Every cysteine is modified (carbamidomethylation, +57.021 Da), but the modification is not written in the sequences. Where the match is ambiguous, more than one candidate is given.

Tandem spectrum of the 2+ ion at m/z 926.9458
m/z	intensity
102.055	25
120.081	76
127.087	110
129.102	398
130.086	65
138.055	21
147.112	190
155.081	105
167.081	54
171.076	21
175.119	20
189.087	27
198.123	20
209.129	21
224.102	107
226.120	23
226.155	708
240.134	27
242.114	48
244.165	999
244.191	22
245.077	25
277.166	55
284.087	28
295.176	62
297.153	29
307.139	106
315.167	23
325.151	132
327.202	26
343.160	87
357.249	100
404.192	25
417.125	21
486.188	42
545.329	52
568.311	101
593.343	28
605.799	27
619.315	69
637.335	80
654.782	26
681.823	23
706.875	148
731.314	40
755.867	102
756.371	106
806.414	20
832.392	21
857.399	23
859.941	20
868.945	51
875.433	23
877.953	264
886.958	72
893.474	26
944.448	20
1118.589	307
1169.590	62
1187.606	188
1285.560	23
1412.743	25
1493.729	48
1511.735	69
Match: GPSTPKS[Phospho]PGASNFSTLPK
Est. probability: 99%
Competing matches: none
Mods: phosphorylation on S7
Elemental formula: C78H126N21O29P
Error: +0.1 ppm
Share of listed intensity explained: 81%
Cleavages seen: 10 of 17
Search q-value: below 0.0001
Residues whose order the peaks leave open: G1-P2, P5-K6, P8-A10, S11-F13, S14-T15
Peak annotations:
147.112 → y1
244.165 → y2
357.249 → y3
545.329 → y5
893.474 → y8
1118.589 → y11
755.867 → y14++
155.081 → b2
242.114 → b3
343.160 → b4
568.311 → b6
654.782 → b13++
129.102 → y1-H2O
130.086 → y1-NH3
226.155 → y2-H2O
1187.606 → y12-H3PO4
1412.743 → y14-H3PO4
706.875 → y14-H3PO4++
224.102 → b3-H2O
325.151 → b4-H2O
637.335 → b7-H3PO4
605.799 → b13-H3PO4++
1511.735 → b16-H3PO4
756.371 → b16-H3PO4++
127.087 → a2
315.167 → a4
877.953 → p-H3PO4++
171.076 → int ST-H2O
189.087 → int ST
226.120 → int PGA
327.202 → int TPK
120.081 → imm F

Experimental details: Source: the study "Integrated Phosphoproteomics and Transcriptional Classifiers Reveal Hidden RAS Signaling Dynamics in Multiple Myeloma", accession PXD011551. The biological source of the sample is Homo sapiens. Experimental condition: health: multiple myeloma; strain: AMO-1; extract: phosphopeptide enrichment (Fe3+-IMAC). The protease here was trypsin. Setup: Q Exactive Plus, HCD.